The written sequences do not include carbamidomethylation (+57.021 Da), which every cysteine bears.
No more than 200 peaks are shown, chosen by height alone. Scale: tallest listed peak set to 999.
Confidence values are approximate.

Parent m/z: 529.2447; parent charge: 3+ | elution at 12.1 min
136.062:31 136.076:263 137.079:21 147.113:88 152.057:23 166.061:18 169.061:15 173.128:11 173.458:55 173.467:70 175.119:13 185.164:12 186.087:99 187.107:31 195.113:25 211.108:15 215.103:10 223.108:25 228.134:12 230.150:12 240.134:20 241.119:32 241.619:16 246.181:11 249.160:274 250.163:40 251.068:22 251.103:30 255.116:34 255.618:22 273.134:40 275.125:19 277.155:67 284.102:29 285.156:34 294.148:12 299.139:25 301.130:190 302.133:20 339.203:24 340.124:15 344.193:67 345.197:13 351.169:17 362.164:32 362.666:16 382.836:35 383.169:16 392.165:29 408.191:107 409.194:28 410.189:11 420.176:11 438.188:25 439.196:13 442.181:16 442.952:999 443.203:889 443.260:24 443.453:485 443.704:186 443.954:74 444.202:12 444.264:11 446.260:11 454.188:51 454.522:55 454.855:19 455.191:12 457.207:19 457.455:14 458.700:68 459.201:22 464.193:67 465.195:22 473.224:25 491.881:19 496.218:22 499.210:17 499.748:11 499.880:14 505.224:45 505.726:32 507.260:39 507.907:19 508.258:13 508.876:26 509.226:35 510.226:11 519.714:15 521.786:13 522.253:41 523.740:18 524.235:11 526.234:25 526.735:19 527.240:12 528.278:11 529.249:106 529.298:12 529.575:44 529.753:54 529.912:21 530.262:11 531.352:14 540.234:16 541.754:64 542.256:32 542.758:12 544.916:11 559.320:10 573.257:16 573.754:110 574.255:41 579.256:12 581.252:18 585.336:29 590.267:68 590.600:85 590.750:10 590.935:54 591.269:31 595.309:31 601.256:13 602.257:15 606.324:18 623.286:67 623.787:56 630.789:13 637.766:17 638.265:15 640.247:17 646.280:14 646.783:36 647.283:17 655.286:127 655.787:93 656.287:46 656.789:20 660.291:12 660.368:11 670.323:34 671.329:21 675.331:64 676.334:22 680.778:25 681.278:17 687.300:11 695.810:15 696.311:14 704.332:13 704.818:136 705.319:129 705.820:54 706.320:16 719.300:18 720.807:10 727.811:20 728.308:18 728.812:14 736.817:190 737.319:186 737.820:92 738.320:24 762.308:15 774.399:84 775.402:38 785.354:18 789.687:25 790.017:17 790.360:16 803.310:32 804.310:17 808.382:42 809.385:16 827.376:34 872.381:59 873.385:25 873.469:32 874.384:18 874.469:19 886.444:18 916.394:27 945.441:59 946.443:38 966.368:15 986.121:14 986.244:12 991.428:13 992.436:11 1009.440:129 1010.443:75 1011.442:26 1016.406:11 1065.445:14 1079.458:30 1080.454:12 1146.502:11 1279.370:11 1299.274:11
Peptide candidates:
1) IYYHHSDYVGGM(+15.99)K: 90%
Intensity explained: 40%
Cleavages seen: 12 of 12
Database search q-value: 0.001
Observed mass: 1584.712 Da
Matched peaks:
147.113	y1
294.148	y2
351.169	y3
408.191	y4
507.260	y5
670.323	y6
785.354	y7
872.381	y8
1009.440	y9
505.224	y9(2+)
1146.502	y10
573.754	y10(2+)
382.836	y10(3+)
655.286	y11(2+)
736.817	y12(2+)
277.155	b2
916.394	b7
458.700	b7(2+)
1079.458	b8
540.234	b8(2+)
646.783	b11(2+)
230.150	y2-64
344.193	y4-64
443.260	y5-64
606.324	y6-64
808.382	y8-64
945.441	y9-64
991.428	y9-18
473.224	y9-64(2+)
496.218	y9-18(2+)
541.754	y10-64(2+)
623.286	y11-64(2+)
646.280	y11-18(2+)
704.818	y12-64(2+)
727.811	y12-18(2+)
249.160	a2
507.907	p-64(3+)
340.124	int(HSD)
438.188	int(YHH)
464.193	int(YYH)
465.195	int(SDYV)
601.256	int(YYHH)
136.076	Imm-Y
137.079	Imm-Y 13C
250.163	a2 13C
345.197	y4-64 13C
383.169	y10(3+) 13C
409.194	y4 13C
459.201	b7(2+) 13C
505.726	y9(2+) 13C
508.258	y5 13C
542.256	y10-64(2+) 13C
542.758	y10-64(2+) 13C2
574.255	y10(2+) 13C
623.787	y11-64(2+) 13C
647.283	b11(2+) 13C
655.787	y11(2+) 13C
656.287	y11(2+) 13C2
656.789	y11(2+) 13C3
671.329	y6 13C
705.319	y12-64(2+) 13C
705.820	y12-64(2+) 13C2
706.320	y12-64(2+) 13C3
728.308	y12-18(2+) 13C
728.812	y12-18(2+) 13C2
737.319	y12(2+) 13C
737.820	y12(2+) 13C2
738.320	y12(2+) 13C3
809.385	y8-64 13C
873.385	y8 13C
874.384	y8 13C2
946.443	y9-64 13C
992.436	y9-18 13C
1010.443	y9 13C
1011.442	y9 13C2
1080.454	b8 13C

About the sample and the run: The peptides result from digestion with trypsin. MS2 spectra: HCD, acquired on Orbitrap Fusion.